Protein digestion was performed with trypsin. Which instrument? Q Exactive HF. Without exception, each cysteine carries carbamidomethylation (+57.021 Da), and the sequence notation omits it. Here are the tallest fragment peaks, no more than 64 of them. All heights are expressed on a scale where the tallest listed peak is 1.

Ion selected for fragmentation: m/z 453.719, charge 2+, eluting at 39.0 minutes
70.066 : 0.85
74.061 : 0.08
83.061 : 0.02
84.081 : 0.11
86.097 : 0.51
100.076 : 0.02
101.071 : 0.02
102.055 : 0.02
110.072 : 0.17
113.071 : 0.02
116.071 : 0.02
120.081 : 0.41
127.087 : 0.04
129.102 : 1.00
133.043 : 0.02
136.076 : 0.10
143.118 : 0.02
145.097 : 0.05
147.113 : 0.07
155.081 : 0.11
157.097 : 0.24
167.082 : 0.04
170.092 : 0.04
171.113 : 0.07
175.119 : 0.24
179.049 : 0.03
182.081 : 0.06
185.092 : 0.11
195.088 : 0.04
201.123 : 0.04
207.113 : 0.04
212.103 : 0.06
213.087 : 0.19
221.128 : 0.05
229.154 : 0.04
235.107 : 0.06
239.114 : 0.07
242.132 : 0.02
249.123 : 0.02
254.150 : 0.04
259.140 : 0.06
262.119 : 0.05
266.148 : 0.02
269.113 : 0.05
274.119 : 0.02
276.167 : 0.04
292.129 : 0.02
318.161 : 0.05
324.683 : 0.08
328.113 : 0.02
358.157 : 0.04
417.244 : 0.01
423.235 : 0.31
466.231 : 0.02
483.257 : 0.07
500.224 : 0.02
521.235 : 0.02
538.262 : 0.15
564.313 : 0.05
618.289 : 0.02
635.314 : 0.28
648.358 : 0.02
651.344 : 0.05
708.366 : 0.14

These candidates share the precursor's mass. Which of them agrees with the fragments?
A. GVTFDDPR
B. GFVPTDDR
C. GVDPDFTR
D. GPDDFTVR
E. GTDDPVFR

C. The b and y ion matches total 2 for A, 1 for B, 7 for C, 2 for D and 1 for E.

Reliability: 0.99
Fragment ions:
| m/z | ion |
|---|---|
| 129.102 | a2 |
| 70.066 | immonium P |
| 120.081 | immonium F |
| 423.235 | y3 |
| 635.314 | y5 |
| 157.097 | b2 |
| 175.119 | y1 |
| 213.087 | int(DP) |
| 538.262 | y4 |
| 185.092 | int(DP-CO) |
| 74.061 | immonium T |
| 259.140 | y2-NH3 |
| 221.128 | int(FT-CO) |
| 318.161 | y5^2 |
| 276.167 | y2 |
| 618.289 | y5-NH3 |
| 328.113 | int(DPD) |
| 249.123 | int(FT) |
| 521.235 | y4-NH3 |